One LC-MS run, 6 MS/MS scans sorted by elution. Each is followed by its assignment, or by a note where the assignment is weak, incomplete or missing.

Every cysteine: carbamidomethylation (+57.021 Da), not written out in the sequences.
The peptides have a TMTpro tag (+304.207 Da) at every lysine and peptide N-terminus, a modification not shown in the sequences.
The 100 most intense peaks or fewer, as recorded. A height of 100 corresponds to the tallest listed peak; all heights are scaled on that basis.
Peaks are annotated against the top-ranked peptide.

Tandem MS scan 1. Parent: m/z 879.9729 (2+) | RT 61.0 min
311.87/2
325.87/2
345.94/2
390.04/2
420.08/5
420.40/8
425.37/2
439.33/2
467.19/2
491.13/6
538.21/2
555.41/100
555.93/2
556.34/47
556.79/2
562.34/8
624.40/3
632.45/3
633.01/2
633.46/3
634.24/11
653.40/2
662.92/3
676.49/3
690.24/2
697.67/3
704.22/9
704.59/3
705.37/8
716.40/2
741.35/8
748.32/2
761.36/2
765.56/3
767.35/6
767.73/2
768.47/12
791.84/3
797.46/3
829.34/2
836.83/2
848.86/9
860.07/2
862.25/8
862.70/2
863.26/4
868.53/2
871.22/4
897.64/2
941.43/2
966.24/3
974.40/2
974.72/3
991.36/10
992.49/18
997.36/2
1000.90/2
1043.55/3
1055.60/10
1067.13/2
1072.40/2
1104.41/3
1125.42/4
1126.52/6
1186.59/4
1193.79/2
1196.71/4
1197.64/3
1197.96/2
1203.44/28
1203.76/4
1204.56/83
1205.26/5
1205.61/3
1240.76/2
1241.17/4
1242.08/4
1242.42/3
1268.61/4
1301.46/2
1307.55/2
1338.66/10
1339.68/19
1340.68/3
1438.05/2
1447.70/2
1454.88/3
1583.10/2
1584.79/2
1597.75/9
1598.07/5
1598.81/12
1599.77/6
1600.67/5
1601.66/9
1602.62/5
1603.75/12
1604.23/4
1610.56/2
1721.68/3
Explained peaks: 555.41 -> y_5+, 767.35 -> y_7+, 997.36 -> y_9+, 1125.42 -> y_11+, 634.24 -> y_13++, 1338.66 -> y_14+, 420.08 -> b_1+, 491.13 -> b_2+, 562.34 -> b_3+, 704.22 -> b_5+, 761.36 -> b_6+, 862.25 -> b_7+, 991.36 -> b_8+, 1203.44 -> b_10+
Call: DAAAAGTEPDPLLGR isolated at M+1 (90%)

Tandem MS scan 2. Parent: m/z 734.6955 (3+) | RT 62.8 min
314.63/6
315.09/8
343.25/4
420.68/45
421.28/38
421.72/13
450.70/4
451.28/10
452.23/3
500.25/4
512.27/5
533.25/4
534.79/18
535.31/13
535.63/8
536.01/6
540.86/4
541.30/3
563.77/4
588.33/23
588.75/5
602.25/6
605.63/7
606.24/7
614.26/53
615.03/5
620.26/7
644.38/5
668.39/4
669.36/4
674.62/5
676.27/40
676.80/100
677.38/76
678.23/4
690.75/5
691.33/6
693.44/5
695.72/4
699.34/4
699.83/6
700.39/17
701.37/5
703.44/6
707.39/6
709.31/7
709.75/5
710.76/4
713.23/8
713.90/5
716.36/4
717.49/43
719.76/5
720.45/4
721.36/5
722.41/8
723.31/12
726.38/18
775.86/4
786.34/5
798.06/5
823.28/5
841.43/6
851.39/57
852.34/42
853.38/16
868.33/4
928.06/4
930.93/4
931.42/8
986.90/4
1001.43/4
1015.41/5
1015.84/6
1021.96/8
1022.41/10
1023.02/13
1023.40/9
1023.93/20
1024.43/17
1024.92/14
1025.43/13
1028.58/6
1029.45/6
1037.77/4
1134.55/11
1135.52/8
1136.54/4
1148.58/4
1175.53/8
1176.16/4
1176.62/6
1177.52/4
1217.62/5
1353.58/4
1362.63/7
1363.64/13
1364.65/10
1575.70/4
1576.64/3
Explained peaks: no ion series assigned
Call: no reliable match

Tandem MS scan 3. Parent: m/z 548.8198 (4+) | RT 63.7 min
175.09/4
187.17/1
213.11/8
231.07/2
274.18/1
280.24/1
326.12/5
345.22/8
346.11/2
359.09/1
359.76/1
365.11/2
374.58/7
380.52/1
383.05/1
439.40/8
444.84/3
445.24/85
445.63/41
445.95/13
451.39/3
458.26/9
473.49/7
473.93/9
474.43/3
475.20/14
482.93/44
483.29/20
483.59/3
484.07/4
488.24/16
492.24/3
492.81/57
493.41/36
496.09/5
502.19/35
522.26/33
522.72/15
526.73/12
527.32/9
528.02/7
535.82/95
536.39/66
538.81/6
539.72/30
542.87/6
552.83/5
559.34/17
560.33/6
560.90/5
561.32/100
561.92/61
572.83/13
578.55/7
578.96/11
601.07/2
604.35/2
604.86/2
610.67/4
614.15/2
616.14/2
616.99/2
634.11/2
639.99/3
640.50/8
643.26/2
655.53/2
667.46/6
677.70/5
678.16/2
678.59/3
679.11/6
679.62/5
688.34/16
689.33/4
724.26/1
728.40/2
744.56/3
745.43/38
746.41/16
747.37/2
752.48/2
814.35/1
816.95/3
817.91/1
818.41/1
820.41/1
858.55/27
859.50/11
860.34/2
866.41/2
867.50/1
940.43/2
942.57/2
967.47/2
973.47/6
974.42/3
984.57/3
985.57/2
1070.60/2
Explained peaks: no ion series assigned
Call: no confident match

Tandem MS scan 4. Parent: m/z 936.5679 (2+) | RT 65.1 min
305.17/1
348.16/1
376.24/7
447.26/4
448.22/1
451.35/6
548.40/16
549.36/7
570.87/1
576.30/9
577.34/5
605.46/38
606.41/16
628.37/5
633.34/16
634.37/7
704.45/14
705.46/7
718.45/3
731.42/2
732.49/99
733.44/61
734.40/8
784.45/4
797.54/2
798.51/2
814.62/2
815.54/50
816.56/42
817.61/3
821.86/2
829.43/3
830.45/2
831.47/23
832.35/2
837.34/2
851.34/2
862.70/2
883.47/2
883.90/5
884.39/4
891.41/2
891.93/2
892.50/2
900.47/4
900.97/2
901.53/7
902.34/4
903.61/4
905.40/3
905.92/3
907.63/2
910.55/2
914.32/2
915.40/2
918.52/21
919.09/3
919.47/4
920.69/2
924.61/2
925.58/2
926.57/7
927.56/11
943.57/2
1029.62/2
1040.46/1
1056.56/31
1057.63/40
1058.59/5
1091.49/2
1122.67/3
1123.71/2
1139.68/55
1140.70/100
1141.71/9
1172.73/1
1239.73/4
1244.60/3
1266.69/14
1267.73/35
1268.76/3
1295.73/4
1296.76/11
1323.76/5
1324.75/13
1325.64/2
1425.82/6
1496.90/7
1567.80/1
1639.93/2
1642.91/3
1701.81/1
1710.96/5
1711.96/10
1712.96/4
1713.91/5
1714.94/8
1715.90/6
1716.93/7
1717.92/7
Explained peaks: no ion series assigned
Call: unidentified

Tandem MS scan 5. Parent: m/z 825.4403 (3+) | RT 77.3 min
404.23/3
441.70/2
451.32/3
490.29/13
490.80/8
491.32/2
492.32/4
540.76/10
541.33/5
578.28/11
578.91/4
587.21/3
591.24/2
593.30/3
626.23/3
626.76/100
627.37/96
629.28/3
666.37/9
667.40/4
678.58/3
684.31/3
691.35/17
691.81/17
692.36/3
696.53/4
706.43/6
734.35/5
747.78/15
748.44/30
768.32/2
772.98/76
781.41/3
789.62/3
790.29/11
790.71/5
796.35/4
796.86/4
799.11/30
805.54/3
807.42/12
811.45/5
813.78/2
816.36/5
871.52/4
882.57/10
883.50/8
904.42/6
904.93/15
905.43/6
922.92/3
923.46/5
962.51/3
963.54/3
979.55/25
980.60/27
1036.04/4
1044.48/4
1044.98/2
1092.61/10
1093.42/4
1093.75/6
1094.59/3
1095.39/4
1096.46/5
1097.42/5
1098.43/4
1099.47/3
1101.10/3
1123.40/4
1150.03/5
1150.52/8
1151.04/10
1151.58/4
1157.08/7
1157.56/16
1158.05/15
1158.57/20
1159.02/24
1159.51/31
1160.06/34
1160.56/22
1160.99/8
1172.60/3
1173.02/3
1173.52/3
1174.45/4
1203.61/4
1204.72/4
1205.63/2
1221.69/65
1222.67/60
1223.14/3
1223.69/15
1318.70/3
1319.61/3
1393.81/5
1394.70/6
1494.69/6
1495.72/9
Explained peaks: no ion series assigned
Call: unassigned

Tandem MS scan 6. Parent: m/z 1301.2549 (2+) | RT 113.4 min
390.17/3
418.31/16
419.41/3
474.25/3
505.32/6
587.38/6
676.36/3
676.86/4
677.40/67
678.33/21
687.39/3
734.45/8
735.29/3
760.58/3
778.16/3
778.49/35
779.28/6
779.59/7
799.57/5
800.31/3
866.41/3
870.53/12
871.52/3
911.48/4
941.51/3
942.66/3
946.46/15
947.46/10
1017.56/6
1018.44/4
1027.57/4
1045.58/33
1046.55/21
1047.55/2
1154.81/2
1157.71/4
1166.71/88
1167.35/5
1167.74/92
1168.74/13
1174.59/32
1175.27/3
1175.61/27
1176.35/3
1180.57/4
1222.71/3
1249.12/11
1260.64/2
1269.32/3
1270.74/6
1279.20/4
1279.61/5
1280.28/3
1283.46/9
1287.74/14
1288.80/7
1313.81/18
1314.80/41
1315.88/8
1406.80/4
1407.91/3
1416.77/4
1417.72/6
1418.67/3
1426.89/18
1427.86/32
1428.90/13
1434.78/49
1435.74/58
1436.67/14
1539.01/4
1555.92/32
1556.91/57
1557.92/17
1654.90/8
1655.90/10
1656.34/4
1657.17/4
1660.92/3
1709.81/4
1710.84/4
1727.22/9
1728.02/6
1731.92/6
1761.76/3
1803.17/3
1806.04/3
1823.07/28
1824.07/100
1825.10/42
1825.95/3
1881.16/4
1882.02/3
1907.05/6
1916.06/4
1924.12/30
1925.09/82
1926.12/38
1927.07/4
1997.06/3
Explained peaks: no ion series assigned
Call: no peptide assigned

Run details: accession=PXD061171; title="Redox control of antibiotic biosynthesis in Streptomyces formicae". Species: Streptomyces formicae. The sample was digested using trypsin. Acquisition details: instrument Orbitrap Eclipse, fragmentation CID. Low-resolution MS/MS; allow 0.5 m/z on fragment masses.